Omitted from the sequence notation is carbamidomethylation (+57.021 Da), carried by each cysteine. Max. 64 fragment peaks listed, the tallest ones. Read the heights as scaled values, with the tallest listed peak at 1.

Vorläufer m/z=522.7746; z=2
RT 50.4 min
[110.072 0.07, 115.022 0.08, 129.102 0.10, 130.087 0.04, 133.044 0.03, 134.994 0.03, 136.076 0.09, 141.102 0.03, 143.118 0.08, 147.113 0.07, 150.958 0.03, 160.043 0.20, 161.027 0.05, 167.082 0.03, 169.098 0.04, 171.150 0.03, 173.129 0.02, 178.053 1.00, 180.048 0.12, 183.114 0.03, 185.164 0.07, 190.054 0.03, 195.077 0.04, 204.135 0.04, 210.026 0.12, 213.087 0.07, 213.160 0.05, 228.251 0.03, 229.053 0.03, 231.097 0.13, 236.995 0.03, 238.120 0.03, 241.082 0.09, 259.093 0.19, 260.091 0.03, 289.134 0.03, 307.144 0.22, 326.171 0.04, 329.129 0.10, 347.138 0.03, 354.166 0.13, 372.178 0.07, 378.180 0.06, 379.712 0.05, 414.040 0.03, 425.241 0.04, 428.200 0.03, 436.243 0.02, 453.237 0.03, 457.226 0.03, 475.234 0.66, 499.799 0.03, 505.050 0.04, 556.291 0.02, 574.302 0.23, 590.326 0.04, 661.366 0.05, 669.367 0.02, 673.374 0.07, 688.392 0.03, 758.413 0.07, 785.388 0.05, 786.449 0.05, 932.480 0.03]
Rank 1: EELVVPACK (confidence 99%)
Mods: only the fixed ones; Formula: C45H77N11O15S; Theoretical neutral mass: 1043.5321 Da; Error: +2.4 ppm; Intensity explained: 44%; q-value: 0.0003; Stretches of unproven order: none
Ion assignments:
| m/z | ion |
|---|---|
| 475.234 | y(4) |
| 574.302 | y(5) |
| 307.144 | y(2) |
| 259.093 | b(2) |
| 231.097 | a(2) |
| 354.166 | b(3)-H2O |
| 329.129 | internal PAC |
| 129.102 | y(1)-H2O |
| 241.082 | b(2)-H2O |
| 673.374 | y(6) |
| 372.178 | b(3) |
| 147.113 | y(1) |
| 378.180 | y(3) |
| 786.449 | y(7) |
| 130.087 | y(1)-NH3 |
| 428.200 | internal VPAC |
| 289.134 | y(2)-H2O |
| 238.120 | y(4)++ |
| 457.226 | y(4)-H2O |
| 453.237 | b(4)-H2O |
| 133.044 | C(cam) immonium |

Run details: Organism of origin: Temnothorax nylanderi. Haemolymph in ammonium bicarbonate, reduced (DTT), alkylated (iodoacetamide), LysC/trypsin digested, C18 StageTip; nanoLC 50 cm C18, 90 min gradient, Orbitrap Exploris 480 Top20 DDA with HCD. The proteins underwent trypsin digestion. MS/MS fragmentation: HCD.